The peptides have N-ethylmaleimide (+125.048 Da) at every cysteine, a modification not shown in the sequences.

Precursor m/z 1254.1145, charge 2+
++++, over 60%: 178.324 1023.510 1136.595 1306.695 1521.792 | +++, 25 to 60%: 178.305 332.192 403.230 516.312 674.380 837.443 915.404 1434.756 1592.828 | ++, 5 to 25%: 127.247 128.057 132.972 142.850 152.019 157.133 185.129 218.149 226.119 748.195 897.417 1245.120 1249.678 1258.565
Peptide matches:
- AIVDESGNEASQGLLGEYSALANAK: 99%
Modifications: none | Chemical formula: C106H171N29O41 | Monoisotopic mass: 2506.2187 Da | Precursor mass error: -1.7 ppm | Intensity explained: 78% | Bond coverage: 14 of 24 | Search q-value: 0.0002 | Taxon: Rhodotorula toruloides
Peak identities: y2 = 218.149, y3 = 332.192, y4 = 403.230, y5 = 516.312, y7 = 674.380, y8 = 837.443, y10 = 1023.510, y11 = 1136.595, y12 = 1249.678, y13 = 1306.695, y14 = 1434.756, y15 = 1521.792, y16 = 1592.828, b2 = 185.129, b9 = 915.404, b13 = 1258.565, a2 = 157.133, p-H2O++ = 1245.120

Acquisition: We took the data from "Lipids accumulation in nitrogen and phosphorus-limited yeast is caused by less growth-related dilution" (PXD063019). Organisms in this study: Yarrowia lipolytica and Rhodotorula toruloides. Recorded for this sample: strain: IFO0880; material: cells; method: label-free data-dependent acquisition, Orbitrap Fusion Lumos. Proteolytic enzyme: trypsin. Fragmentation | HCD.